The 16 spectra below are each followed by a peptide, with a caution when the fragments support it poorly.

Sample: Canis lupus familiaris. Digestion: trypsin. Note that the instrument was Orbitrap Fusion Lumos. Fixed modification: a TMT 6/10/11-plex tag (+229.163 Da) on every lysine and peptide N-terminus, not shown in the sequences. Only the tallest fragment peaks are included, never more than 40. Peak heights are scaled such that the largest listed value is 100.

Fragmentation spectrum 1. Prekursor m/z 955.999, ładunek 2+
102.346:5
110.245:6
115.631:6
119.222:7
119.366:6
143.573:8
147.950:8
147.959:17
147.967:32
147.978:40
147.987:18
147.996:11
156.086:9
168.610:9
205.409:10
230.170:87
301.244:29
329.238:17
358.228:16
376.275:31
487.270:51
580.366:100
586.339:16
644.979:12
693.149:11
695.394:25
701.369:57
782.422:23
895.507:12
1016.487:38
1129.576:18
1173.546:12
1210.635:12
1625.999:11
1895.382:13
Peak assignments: 376.275: y1 | 580.366: y3 | 695.394: y4 | 782.422: y5 | 895.507: y6 | 1210.635: y8 | 358.228: b1 | 487.270: b2 | 586.339: b3 | 701.369: b4 | 1016.487: b6 | 1129.576: b7 | 230.170: tag ion
Peptide candidates: {"QEVDWELSN(+0.98)GFK": "99%"}
Mods: deamidation on N9
Theoretical neutral mass: 1909.9827 Da
Observed mass: 1909.983 Da

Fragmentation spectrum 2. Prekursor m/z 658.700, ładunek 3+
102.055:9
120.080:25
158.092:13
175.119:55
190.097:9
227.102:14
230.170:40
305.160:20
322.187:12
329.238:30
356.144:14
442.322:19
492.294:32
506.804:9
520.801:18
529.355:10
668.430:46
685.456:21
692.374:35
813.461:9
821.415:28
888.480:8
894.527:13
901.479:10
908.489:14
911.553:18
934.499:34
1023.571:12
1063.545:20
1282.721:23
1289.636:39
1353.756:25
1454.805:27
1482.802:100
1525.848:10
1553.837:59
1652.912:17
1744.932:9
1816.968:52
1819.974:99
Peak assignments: 175.119: y1 | 322.187: y2 | 492.294: y4 | 692.374: y6 | 821.415: y7 | 934.499: y8 | 1063.545: y9 | 1289.636: y11 | 329.238: b1 | 442.322: b2 | 529.355: b3 | 685.456: b4 | 911.553: b6 | 520.801: b7++ | 1282.721: b9 | 1353.756: b10 | 1482.802: b11 | 1553.837: b12 | 1652.912: b13 | 158.092: y1-NH3 | 305.160: y2-NH3 | 668.430: b4-NH3 | 894.527: b6-NH3 | 1023.571: b7-NH3 | 1454.805: a11 | 1525.848: a12 | 227.102: PE internal | 356.144: PEE internal | 102.055: immonium E | 120.080: immonium F | 230.170: tag ion
Peptide candidates: {"VLSRPEELEAEAVFR": "99%"}
Mods: only the fixed ones
Theoretical neutral mass: 1973.0785 Da
Observed mass: 1973.078 Da

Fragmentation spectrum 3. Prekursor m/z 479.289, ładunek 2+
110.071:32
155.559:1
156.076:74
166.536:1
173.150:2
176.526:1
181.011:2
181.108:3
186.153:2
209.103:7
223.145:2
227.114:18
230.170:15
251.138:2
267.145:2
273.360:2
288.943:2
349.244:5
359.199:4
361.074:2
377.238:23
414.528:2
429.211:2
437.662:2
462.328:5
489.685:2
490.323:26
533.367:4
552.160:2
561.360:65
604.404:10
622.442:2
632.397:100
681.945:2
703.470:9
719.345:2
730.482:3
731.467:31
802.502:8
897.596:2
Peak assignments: 156.076: y1 | 227.114: y2 | 377.238: b1 | 490.323: b2 | 561.360: b3 | 632.397: b4 | 731.467: b5 | 802.502: b6 | 209.103: y2-H2O | 349.244: a1 | 462.328: a2 | 533.367: a3 | 604.404: a4 | 703.470: a5 | 110.071: immonium H | 230.170: tag ion
Peptide candidates: {"FLAAVAH": "99%"}
Mods: only the fixed ones
Theoretical neutral mass: 956.5646 Da
Observed mass: 956.563 Da

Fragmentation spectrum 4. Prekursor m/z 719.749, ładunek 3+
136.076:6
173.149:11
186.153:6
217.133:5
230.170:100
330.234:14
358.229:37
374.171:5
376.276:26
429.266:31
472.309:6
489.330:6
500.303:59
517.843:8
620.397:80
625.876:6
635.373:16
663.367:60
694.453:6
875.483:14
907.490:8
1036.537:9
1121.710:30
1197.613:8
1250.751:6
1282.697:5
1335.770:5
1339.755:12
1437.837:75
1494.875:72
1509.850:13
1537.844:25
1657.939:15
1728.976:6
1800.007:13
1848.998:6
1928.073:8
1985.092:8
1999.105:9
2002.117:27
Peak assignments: -
Peptide candidates: unknown
Observed mass: 2156.225 Da

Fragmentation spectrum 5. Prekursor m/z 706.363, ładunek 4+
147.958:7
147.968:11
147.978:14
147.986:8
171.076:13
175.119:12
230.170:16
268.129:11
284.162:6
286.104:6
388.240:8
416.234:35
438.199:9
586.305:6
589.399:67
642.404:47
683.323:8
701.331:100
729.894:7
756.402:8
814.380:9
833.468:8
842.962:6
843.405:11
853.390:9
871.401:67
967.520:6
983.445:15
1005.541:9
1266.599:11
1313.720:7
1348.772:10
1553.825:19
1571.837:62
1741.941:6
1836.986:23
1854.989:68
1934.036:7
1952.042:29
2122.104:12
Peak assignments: 175.119: y1 | 589.399: y3 | 833.468: y5 | 729.894: y11++ | 1571.837: y12 | 842.962: y13++ | 1741.941: y14 | 1854.989: y15 | 1952.042: y16 | 2122.104: y18 | 416.234: b2 | 586.305: b4 | 701.331: b5 | 814.380: b6 | 871.401: b7 | 1553.825: y12-H2O | 1836.986: y15-H2O | 1934.036: y16-H2O | 967.520: y16-H2O++ | 683.323: b5-H2O | 853.390: b7-H2O | 388.240: a2 | 843.405: a7 | 171.076: P(+15.99)G internal | 268.129: P(+15.99)GP internal | 284.162: P(+15.99)GL internal | 286.104: P(+15.99)GD internal | 438.199: P(+15.99)GPP(+15.99)G internal | 230.170: tag ion
Peptide candidates: {"GEP(+15.99)GDP(+15.99)GPP(+15.99)GLP(+15.99)GPSIRDEDGKR": "70%"}
Observed mass: 2821.423 Da

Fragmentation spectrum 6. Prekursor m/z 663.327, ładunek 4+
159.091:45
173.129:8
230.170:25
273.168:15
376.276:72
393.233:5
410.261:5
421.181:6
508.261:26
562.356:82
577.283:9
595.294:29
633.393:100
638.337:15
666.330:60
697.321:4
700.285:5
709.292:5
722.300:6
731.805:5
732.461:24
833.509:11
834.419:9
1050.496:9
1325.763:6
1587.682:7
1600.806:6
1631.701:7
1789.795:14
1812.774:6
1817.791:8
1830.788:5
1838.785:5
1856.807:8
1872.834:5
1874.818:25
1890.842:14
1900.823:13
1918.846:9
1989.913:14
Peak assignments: -
Peptide candidates: unassigned
Observed mass: 2649.279 Da

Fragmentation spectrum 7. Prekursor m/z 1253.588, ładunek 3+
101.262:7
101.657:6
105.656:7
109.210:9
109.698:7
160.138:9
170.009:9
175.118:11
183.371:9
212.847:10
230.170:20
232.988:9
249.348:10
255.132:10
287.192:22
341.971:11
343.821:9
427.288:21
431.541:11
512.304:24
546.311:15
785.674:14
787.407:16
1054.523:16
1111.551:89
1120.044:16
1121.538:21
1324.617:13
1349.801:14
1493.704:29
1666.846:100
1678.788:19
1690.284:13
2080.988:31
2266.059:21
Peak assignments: 175.118: y1 | 787.407: y8 | 1054.523: y11 | 1111.551: y12 | 1493.704: y16 | 1678.788: y18 | 287.192: b1 | 512.304: b4 | 1666.846: b14 | 2080.988: b18 | 2266.059: b20 | 1324.617: b24++ | 427.288: a3 | 230.170: tag ion
Peptide candidates: {"GPAGP(+15.99)P(+15.99)GGP(+15.99)GDKGDP(+15.99)GEDGQP(+15.99)GPDGPP(+15.99)GPAGTTGQR": "35%"}
Observed mass: 3757.742 Da

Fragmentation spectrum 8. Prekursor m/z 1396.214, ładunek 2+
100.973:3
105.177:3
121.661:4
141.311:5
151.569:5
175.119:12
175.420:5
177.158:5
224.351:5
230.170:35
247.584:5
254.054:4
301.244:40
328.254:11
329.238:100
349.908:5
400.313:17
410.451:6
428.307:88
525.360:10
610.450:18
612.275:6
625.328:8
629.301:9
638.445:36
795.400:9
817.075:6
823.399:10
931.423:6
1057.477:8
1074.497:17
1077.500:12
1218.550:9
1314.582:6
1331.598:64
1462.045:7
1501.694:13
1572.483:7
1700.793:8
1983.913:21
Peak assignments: 175.119: y1 | 629.301: y6 | 1074.497: y10 | 1218.550: y12 | 1331.598: y13 | 1501.694: y15 | 1700.793: y17 | 1983.913: y20 | 1077.500: y22++ | 329.238: b1 | 428.307: b2 | 525.360: b3 | 638.445: b4 | 612.275: y6-NH3 | 1057.477: y10-NH3 | 1314.582: y13-NH3 | 301.244: a1 | 400.313: a2 | 610.450: a4 | 230.170: tag ion
Peptide candidates: {"VVPLP(+15.99)GP(+15.99)P(+15.99)GAQGLP(+15.99)GSP(+15.99)GFQGPQGDR": "40%"}
Observed mass: 2790.413 Da

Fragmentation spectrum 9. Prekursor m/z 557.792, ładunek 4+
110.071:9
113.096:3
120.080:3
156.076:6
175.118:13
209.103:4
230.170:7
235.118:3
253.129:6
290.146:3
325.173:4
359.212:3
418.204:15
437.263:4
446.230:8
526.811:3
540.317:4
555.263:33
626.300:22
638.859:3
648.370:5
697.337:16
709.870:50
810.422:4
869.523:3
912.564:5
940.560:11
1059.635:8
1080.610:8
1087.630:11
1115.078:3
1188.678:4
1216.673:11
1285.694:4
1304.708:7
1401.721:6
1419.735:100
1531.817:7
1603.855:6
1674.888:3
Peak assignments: 175.118: y1 | 290.146: y2 | 418.204: y3 | 555.263: y4 | 626.300: y5 | 697.337: y6 | 810.422: y7 | 869.523: b3 | 940.560: b4 | 1087.630: b5 | 1216.673: b6 | 709.870: b8++ | 1531.817: b9 | 1285.694: b7-H2O | 912.564: a4 | 1059.635: a5 | 1188.678: a6 | 209.103: AH internal | 110.071: immonium H | 120.080: immonium F | 230.170: tag ion
Peptide candidates: {"KH(+15.99)EAFESDLAAHQDR": "75%"}
Observed mass: 2227.139 Da

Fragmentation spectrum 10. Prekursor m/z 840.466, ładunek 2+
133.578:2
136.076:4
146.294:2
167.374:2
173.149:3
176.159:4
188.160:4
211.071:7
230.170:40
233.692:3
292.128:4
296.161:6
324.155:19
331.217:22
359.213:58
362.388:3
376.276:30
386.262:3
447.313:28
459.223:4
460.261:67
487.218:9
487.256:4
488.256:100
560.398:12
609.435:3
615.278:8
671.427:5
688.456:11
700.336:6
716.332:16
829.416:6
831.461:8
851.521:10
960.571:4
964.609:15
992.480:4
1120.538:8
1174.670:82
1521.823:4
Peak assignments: 376.276: y1 | 447.313: y2 | 560.398: y3 | 688.456: y4 | 851.521: y5 | 964.609: y6 | 359.213: b1 | 488.256: b2 | 716.332: b4 | 829.416: b5 | 992.480: b6 | 1120.538: b7 | 671.427: y4-NH3 | 1174.670: y8-H2O | 331.217: a1 | 460.261: a2 | 831.461: prec-H2O++ | 292.128: YQ internal | 136.076: immonium Y | 230.170: tag ion
Peptide candidates: {"EEP(+15.99)DIYQIAK": "75%"}
Observed mass: 1678.917 Da

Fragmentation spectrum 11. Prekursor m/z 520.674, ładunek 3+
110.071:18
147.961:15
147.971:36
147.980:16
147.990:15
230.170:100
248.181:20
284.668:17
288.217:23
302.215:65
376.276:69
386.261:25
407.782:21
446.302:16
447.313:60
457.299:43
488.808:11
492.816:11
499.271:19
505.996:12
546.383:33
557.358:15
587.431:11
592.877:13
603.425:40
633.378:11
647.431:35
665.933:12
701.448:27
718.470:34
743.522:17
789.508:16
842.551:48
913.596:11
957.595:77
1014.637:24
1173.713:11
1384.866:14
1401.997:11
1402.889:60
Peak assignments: 376.276: y1 | 447.313: y2 | 546.383: y3 | 647.431: y4 | 718.470: y5 | 789.508: y6 | 587.431: b1 | 386.261: b3++ | 842.551: b4 | 913.596: b5 | 457.299: b5++ | 1014.637: b6 | 557.358: b7++ | 592.877: b8++ | 701.448: y5-NH3 | 743.522: a3 | 230.170: tag ion
Peptide candidates: {"KP(+15.99)AAATVAK": "75%"}
Observed mass: 1559.000 Da

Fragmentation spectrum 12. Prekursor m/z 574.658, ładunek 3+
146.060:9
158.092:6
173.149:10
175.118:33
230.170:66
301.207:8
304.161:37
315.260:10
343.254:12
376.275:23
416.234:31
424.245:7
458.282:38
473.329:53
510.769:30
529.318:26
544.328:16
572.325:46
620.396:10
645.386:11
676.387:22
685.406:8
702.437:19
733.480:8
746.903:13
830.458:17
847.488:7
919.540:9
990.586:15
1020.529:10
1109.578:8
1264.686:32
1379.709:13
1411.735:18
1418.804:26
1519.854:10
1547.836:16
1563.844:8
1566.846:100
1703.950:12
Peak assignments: 175.118: y1 | 304.161: y2 | 847.488: y5 | 424.245: y5++ | 1264.686: y8 | 1379.709: y9 | 343.254: b1 | 458.282: b2 | 572.325: b3 | 685.406: b4 | 645.386: b7++ | 1418.804: b8 | 1547.836: b9 | 158.092: y1-NH3 | 830.458: y5-NH3 | 1020.529: y6-NH3 | 510.769: y6-NH3++ | 315.260: a1 | 544.328: a3 | 1519.854: a9 | 230.170: tag ion
Peptide candidates: {"LDNIW(+3.99)GKEER": "90%"}
Mods: oxidation to kynurenine on W5
Theoretical neutral mass: 1720.9514 Da
Observed mass: 1720.952 Da

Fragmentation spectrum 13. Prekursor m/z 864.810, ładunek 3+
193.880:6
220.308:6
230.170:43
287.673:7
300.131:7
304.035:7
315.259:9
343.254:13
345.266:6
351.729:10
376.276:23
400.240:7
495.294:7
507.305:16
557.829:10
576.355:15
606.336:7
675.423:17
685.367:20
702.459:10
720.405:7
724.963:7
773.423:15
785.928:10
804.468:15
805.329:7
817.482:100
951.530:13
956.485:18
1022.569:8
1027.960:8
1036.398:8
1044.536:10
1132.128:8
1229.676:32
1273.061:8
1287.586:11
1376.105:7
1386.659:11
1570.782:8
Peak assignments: 376.276: y1 | 576.355: y3 | 675.423: y4 | 804.468: y5 | 951.530: y6 | 1022.569: y7 | 702.459: b2 | 351.729: b2++ | 817.482: b3 | 507.305: b5++ | 557.829: b6++ | 1229.676: b7 | 785.928: b10++ | 400.240: b3-H2O++ | 606.336: b7-H2O++ | 300.131: NNA internal | 230.170: tag ion
Peptide candidates: {"KDDPVTN(+0.98)LNNAFEVAEK": "95%"}
Mods: deamidation on N7
Theoretical neutral mass: 2591.4051 Da
Observed mass: 2591.408 Da

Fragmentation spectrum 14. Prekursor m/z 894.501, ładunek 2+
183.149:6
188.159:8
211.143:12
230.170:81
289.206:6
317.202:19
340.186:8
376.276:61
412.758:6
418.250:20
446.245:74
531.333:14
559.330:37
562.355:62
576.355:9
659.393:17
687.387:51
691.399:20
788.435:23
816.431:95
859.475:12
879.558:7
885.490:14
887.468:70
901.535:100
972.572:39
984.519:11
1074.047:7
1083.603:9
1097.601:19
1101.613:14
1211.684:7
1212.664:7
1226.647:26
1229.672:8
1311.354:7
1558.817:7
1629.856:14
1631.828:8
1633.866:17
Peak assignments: 376.276: y1 | 562.355: y2 | 691.399: y3 | 901.535: y5 | 972.572: y6 | 1101.613: y7 | 1229.672: y8 | 317.202: b1 | 446.245: b2 | 559.330: b3 | 687.387: b4 | 816.431: b5 | 887.468: b6 | 984.519: b7 | 1097.601: b8 | 1226.647: b9 | 1083.603: y7-H2O | 289.206: a1 | 418.250: a2 | 531.333: a3 | 659.393: a4 | 788.435: a5 | 859.475: a6 | 885.490: prec-H2O++ | 183.149: PL-CO internal | 211.143: PL internal | 340.186: PLE internal | 230.170: tag ion
Peptide candidates: {"SQ(+0.98)LQEAPLEWK": "99%"}
Mods: deamidation on Q2
Theoretical neutral mass: 1786.9871 Da
Observed mass: 1786.987 Da

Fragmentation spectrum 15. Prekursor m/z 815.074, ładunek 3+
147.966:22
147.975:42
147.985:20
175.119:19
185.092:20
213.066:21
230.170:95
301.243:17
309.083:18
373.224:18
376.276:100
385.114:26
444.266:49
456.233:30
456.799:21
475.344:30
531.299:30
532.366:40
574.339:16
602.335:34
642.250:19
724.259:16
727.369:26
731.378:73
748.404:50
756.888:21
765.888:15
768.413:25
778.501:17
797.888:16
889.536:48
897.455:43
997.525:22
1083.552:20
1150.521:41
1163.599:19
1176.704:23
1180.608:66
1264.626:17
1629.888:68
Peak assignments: 175.119: y1 | 456.233: y4 | 768.413: y7 | 897.455: y8 | 1083.552: y10 | 1180.608: y11 | 444.266: b2 | 531.299: b3 | 602.335: b4 | 731.378: b5 | 1150.521: b9 | 301.243: a1 | 574.339: a4 | 230.170: tag ion
Peptide candidates: {"VDSAEW(+3.99)GGDLPSVEAQLGSHR": "85%"}
Mods: oxidation to kynurenine on W6
Theoretical neutral mass: 2442.1978 Da
Observed mass: 2442.200 Da

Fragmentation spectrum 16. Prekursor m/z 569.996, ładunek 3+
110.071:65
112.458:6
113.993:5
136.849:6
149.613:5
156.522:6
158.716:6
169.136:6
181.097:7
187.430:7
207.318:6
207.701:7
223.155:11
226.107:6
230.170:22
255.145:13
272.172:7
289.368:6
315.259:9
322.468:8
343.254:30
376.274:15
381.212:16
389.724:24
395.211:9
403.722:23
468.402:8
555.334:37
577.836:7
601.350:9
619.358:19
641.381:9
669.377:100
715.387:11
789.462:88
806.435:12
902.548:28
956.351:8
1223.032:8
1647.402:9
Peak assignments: 272.172: y2 | 619.358: y5 | 789.462: y7 | 902.548: y8 | 343.254: b1 | 555.334: b3 | 669.377: b4 | 806.435: b5 | 403.722: b5++ | 255.145: y2-NH3 | 601.350: y5-H2O | 395.211: b5-NH3++ | 315.259: a1 | 641.381: a4 | 110.071: immonium H | 230.170: tag ion
Peptide candidates: {"LPN(+0.98)NHIGISFIPR": "95%"}
Mods: deamidation on N3
Theoretical neutral mass: 1706.9671 Da
Observed mass: 1706.966 Da